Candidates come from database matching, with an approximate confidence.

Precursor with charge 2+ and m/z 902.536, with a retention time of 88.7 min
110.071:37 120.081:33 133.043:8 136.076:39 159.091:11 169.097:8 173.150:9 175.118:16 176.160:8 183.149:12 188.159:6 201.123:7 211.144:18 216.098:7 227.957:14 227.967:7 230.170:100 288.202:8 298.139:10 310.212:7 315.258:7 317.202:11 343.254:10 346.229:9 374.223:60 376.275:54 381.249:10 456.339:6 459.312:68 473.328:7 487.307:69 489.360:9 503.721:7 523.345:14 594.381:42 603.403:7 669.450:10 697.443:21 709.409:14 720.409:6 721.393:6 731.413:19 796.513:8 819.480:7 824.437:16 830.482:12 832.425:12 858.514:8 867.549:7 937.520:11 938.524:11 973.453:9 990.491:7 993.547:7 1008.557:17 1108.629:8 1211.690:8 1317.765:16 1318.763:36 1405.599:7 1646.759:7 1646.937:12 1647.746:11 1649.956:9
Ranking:
1. [+229.1629]-SGIPLVAIDDAFK[+229.1629] - 99%
Formula: C78[13C]8H140N16[15N]2O23
Share of listed intensity explained: 59%
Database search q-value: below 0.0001
Protein match: Nuclear RNA export factor 1 (sbr, Q9U1H9)
Residues: 188-200
Organism: Drosophila melanogaster
Measured neutral mass: 1803.057 Da
Residues the ladder does not order: P4-L5
Matched peaks:
120.081: immonium F
183.149: int(IP-CO)
211.144: int(IP)
230.170: cleaved tag
310.212: int(PLV)
317.202: b1
346.229: a2
374.223: b2
376.275: y1
381.249: int(GIPL)
459.312: a3
487.307: b3
523.345: y2
594.381: y3
669.450: a5
697.443: b5
709.409: y4
796.513: b6
824.437: y5
867.549: b7
937.520: y6
938.524: y6 13C
1008.557: y7
1317.765: y10

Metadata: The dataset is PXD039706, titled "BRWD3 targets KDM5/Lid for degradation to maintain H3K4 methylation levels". Taxon: Drosophila melanogaster. Protease for the digest: trypsin. Fragmentation by HCD; spectra measured on Orbitrap Fusion.